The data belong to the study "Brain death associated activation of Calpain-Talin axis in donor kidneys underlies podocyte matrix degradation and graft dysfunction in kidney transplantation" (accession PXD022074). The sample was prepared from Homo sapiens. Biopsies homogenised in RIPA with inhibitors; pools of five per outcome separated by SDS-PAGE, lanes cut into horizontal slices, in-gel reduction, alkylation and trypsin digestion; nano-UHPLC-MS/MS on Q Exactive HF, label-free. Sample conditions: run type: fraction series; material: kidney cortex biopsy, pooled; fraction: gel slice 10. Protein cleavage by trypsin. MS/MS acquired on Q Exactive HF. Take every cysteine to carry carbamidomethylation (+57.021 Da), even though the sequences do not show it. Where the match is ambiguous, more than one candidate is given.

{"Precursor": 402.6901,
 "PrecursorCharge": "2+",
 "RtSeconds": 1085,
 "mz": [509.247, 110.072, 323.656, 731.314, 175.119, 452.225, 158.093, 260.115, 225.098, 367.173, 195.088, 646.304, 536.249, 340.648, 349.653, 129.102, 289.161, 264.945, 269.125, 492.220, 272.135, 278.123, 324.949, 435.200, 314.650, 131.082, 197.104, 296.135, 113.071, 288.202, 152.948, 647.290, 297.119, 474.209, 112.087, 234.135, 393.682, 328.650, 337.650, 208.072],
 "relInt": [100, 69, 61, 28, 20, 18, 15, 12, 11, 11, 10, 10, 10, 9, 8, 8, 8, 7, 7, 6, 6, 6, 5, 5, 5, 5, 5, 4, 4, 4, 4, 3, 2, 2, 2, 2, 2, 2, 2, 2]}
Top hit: ASHGYGGR
Confidence in the match: 0.99
Mods: none
Monoisotopic mass: 803.3674 Da
Precursor mass error: -2.2 ppm
Explained intensity: 75%
Cleavages seen: 6 of 7
From protein: Hematopoietic lineage cell-specific protein (HCLS1, P14317)
Position in protein: 79-86
Taxon: Homo sapiens
Measured neutral mass: 803.366 Da
Order not fixed by the main ion series: none
Interpreted peaks: y(5) (509.247); imm H (110.072); y(6)^2 (323.656); y(1) (175.119); y(4) (452.225); y(1)-NH3 (158.093); int SH (225.098); y(7)^2 (367.173); int HG (195.088); y(6) (646.304); y(3) (289.161); y(5)-NH3 (492.220); y(3)-NH3 (272.135); b(3)-H2O (278.123); y(4)-NH3 (435.200); a(2) (131.082); int SH-CO (197.104); b(3) (296.135); imm R-NH3 (112.087); p-H2O^2 (393.682)